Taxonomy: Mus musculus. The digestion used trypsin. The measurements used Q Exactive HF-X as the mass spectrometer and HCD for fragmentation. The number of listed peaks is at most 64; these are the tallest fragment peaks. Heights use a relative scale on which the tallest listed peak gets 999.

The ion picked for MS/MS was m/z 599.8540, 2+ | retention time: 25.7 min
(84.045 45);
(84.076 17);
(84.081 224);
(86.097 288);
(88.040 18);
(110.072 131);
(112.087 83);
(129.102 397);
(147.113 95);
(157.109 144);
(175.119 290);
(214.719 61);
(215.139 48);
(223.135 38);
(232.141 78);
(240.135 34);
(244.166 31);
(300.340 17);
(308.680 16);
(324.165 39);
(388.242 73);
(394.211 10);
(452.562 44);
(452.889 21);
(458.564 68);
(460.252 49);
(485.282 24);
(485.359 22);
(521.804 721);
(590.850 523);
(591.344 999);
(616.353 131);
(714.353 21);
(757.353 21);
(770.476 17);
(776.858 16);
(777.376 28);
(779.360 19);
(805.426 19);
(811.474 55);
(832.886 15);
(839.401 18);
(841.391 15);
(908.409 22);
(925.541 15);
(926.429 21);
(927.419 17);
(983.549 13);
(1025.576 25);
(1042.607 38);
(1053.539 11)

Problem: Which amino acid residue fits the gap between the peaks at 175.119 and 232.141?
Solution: The observed gap, 57.022, agrees with the residue mass of glycine (G), 57.021.

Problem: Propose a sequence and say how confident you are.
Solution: RVLVDVERGR
Match probability: 0.98

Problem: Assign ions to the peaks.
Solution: 175.119 (y1+), 232.141 (y2+), 388.242 (y3+), 616.353 (y5+), 308.680 (y5++), 1042.607 (y9+), 521.804 (y9++), 811.474 (b7+), 157.109 (y1-H2O+), 714.353 (y6-NH3+), 1025.576 (y9-NH3+), 590.850 (precursor-H2O++), 591.344 (precursor-NH3++), 84.045 (E-H2O immonium), 86.097 (L/I immonium), 88.040 (D immonium), 112.087 (R-NH3 immonium)

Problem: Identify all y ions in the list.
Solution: y1, y2, y3, y5 and y9.

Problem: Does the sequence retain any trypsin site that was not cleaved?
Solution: 2 (after R1 and R8).